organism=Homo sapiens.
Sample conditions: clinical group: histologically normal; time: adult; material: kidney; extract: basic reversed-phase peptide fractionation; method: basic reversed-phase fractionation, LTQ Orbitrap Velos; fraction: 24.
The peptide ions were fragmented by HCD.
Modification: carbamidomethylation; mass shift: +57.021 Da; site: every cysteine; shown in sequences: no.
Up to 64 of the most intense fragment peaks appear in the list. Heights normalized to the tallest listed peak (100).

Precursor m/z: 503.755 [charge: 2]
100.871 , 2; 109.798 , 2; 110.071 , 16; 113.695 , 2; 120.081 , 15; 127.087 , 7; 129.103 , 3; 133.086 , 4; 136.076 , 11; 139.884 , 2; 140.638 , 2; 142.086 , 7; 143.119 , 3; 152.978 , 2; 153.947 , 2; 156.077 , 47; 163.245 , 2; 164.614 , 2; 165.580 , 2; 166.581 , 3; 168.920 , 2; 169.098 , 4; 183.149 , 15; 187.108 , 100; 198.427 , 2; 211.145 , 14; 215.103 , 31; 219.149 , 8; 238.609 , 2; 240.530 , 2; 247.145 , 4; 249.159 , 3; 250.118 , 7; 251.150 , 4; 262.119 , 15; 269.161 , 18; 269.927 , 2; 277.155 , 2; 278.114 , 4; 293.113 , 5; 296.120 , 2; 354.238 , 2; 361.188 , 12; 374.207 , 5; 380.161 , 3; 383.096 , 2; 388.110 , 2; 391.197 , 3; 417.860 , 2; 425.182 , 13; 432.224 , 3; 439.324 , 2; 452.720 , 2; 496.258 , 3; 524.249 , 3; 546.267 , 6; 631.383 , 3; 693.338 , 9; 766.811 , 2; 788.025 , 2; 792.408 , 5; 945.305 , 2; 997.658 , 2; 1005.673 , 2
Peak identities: 156.077 y1 | 269.161 y2 | 432.224 y3 | 546.267 y4 | 693.338 y5 | 792.408 y6 | 215.103 b2 | 251.150 y2-H2O | 187.108 a2 | 219.149 internal-VF-CO | 247.145 internal-VF | 249.159 internal-YL-CO | 250.118 internal-NY-CO | 262.119 internal-FN | 277.155 internal-YL | 278.114 internal-NY | 361.188 internal-VFN | 391.197 internal-NYL | 425.182 internal-FNY | 524.249 internal-VFNY | 110.071 imm(H) | 120.081 imm(F) | 136.076 imm(Y)
Potential peptides:
* DVVFNYLH | 0.99
Modifications: none; Formula: C48H67N11O13; Monoisotopic mass: 1005.4920 Da; Explained intensity: 71%; Protein match: Cytochrome b-c1 complex subunit 1, mitochondrial (UQCRC1, P31930); Organism: Homo sapiens